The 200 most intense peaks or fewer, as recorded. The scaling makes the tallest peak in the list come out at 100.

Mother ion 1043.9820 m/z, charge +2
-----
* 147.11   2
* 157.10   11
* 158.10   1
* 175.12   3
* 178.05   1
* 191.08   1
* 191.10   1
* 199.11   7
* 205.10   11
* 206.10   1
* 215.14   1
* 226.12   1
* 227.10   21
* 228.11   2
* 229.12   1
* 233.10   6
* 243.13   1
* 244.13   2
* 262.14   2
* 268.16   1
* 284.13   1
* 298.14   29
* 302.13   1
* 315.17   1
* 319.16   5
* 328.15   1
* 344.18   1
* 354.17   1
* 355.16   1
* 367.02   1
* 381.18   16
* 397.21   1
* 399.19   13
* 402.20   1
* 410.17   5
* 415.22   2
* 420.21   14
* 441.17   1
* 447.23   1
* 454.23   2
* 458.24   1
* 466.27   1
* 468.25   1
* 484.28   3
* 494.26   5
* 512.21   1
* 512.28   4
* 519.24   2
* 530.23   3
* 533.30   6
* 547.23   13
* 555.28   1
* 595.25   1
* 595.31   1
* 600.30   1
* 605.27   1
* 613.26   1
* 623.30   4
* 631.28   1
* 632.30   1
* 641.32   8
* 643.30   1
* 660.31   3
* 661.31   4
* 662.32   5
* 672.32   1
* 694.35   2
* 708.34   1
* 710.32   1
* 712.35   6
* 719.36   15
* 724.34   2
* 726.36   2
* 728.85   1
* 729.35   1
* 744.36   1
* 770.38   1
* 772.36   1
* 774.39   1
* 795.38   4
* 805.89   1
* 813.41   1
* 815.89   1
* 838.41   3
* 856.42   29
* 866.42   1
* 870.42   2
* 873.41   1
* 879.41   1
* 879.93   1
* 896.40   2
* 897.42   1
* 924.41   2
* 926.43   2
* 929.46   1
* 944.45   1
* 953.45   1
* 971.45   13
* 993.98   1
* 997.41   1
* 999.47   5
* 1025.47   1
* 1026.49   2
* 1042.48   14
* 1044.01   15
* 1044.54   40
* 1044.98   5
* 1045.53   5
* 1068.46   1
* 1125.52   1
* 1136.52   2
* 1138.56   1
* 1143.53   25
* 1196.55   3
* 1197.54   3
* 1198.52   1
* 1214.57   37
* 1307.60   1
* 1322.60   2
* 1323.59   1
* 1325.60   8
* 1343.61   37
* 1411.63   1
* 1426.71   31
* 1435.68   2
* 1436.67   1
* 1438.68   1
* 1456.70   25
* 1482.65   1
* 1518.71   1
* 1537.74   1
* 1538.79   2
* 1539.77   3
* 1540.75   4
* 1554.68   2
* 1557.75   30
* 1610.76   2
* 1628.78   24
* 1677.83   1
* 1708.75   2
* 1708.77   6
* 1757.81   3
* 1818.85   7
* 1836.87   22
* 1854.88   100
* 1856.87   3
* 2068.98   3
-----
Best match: TMPEATLEATADHGEITGDK, probability 99%
PTMs: none | Molecular formula: C86H139N23O35S | Calculated mass: 2085.9525 Da | Precursor error: -1.4 ppm | Intensity explained: 64% | Backbone bonds with an ion: 16 of 19 | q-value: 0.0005 | Protein match: Transaldolase (tal2, A0ABY3ZE15) | Residues: 293-312 | Protein's organism: Streptomyces rimosus | Neutral mass: 2085.949 Da | Peptide ends: one end was not made by the enzyme | Residues the ladder does not order: T1-M2, T10-A11, G14-E15
Peak assignments: y1+ (147.11), int. PE-CO (199.11), a2+ (205.10), a2+ isotope (206.10), int. TL (215.14), int. PE (227.10), int. PE isotope (228.11), b2+ (233.10), int. LE (243.13), y2-H2O+ (244.13), y2+ (262.14), int. PEA (298.14), y3+ (319.16), int. TLE (344.18), int. PEAT (399.19), y4-H2O+ (402.20), int. EATL (415.22), y4+ (420.21), b5+ (530.23), y5+ (533.30), b6-H2O+ (613.26), b6+ (631.28), int. PEATLE (641.32), y13++ (672.32), y7+ (719.36), b7-H2O+ (726.36), y14++ (728.85), y14++ isotope (729.35), b7+ (744.36), y16-H2O++ (805.89), y8-H2O+ (838.41), y8+ (856.42), b8+ (873.41), y17++ (879.41), b9-H2O+ (926.43), b9+ (944.45), y9-H2O+ (953.45), y9+ (971.45), y10-NH3+ (1025.47), y11-H2O+ (1125.52), y11+ (1143.53), y12-H2O+ (1196.55), y12-NH3+ (1197.54), y12+ (1214.57), y13-H2O+ (1325.60), y13+ (1343.61), y14-H2O+ (1438.68), y14+ (1456.70), b15+ (1554.68), y15+ (1557.75), y16-H2O+ (1610.76), y16+ (1628.78), y17+ (1757.81), y18-H2O+ (1836.87), y18+ (1854.88)

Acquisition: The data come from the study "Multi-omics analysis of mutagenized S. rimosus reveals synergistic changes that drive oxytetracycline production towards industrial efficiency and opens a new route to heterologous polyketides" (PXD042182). The sample under study is from Streptomyces rimosus subsp. rimosus. Sample details: material: cells. The protease here was trypsin. Mass spectrometer used: Q Exactive HF. Fragment peaks have been charge-reduced to 1+ wherever their charge could be determined.